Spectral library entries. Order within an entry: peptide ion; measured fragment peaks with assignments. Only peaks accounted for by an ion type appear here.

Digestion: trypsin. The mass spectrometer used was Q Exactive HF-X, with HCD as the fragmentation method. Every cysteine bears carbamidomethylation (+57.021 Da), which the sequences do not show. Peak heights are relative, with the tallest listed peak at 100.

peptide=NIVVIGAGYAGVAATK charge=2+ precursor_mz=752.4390
129.10/9 "y1-H2O",
136.08/47 "Y immonium",
147.11/10 "y1",
171.15/5 "VV-CO internal",
199.15/8 "VV internal",
200.14/85 "a2",
213.16/4 "IV internal",
228.14/95 "b2",
248.16/6 "y2",
299.21/6 "a3",
319.20/6 "y3",
327.21/100 "b3",
390.24/16 "y4",
426.28/44 "b4",
546.33/14 "y6",
617.37/12 "y7",
780.44/8 "y8",
837.46/27 "y9",
908.50/15 "y10",
965.52/67 "y11",
1078.60/44 "y12",
1177.67/30 "y13"
Probability: 99%

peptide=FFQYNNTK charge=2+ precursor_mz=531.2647
101.07/10 "Q immonium",
101.11/5 "K immonium",
120.08/97 "F immonium",
129.10/100 "y1-H2O",
130.09/4 "y1-NH3",
136.08/7 "Y immonium",
147.11/7 "y1",
248.16/4 "y2",
267.15/41 "a2",
295.15/7 "b2",
362.21/6 "y3",
375.19/5 "y6-H2O++",
639.32/21 "y5",
749.37/6 "y6-H2O",
750.35/18 "y6-NH3",
767.38/21 "y6",
914.45/8 "y7"
Probability: 99%

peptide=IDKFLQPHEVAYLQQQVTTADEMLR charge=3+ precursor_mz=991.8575
101.07/13 "Q immonium",
120.08/6 "F immonium",
136.08/16 "Y immonium",
175.12/13 "y1",
242.15/9 "LQ internal",
257.13/12 "QQ internal",
288.21/13 "y2",
357.22/7 "b3",
504.29/11 "b4",
534.28/7 "PHEVA internal",
548.29/16 "y4",
617.37/13 "b5",
637.32/10 "y11-H2O++",
639.85/13 "b11++",
663.32/15 "y5",
701.35/8 "y12-H2O++",
721.39/17 "b12++",
728.41/6 "b6-NH3",
734.36/19 "y6",
745.43/22 "b6",
777.93/15 "b13++",
835.41/31 "y7",
841.96/18 "b14++",
905.99/20 "b15++",
936.46/100 "y8",
970.02/17 "b16++",
1019.55/12 "b17++",
1035.53/58 "y9",
1066.54/9 "y18++",
1108.59/7 "b9",
1115.07/11 "y19++",
1115.57/18 "y19++ 13C",
1146.56/7 "y10-NH3",
1163.59/37 "y10",
1207.65/10 "b10",
1274.63/7 "y11-NH3",
1278.69/8 "b11",
1291.65/23 "y11",
1419.71/13 "y12",
1441.77/10 "b12",
1554.86/12 "b13",
1682.91/7 "b14"
Probability: 99%

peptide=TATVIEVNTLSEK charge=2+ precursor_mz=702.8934
129.10/27 "y1-H2O",
130.09/5 "y1-NH3",
145.10/31 "a2",
147.11/14 "y1",
173.09/47 "b2",
173.13/34 "TV-CO internal",
183.12/11 "TV-H2O internal",
197.13/10 "TL-H2O internal",
201.13/30 "TV internal",
215.14/8 "TL internal",
229.12/10 "EV internal",
243.14/10 "IE internal",
256.13/58 "b3-H2O",
274.14/38 "b3",
342.21/6 "VIE internal",
345.22/7 "a4",
355.20/53 "b4-H2O",
363.19/22 "y3",
373.21/19 "b4",
443.26/6 "TVIE internal",
468.29/8 "b5-H2O",
476.28/9 "y4",
577.33/10 "y5",
691.37/27 "y6",
790.44/37 "y7",
901.47/6 "y8-H2O",
919.48/70 "y8",
1014.55/5 "y9-H2O",
1032.57/100 "y9",
1131.64/26 "y10",
1232.69/18 "y11"
Probability: 99%

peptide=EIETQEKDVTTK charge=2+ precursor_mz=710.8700
102.06/13 "a1",
129.10/30 "y1-H2O",
130.09/12 "y1-NH3",
147.12/41 "y1",
215.14/63 "a2",
225.13/13 "b2-H2O",
230.12/8 "TQ internal",
243.14/22 "b2",
248.16/20 "y2",
349.21/19 "y3",
354.17/8 "b3-H2O",
372.18/5 "b3",
448.28/15 "y4",
455.22/7 "b4-H2O",
525.29/27 "y9++",
563.31/8 "y5",
580.80/19 "y10-H2O++",
589.81/28 "y10++",
646.35/15 "y11++",
691.41/13 "y6",
701.87/100 "prec-H2O++",
820.45/17 "y7",
948.51/10 "y8",
1049.56/22 "y9",
1155.56/6 "b10-H2O",
1178.61/24 "y10"
Probability: 99%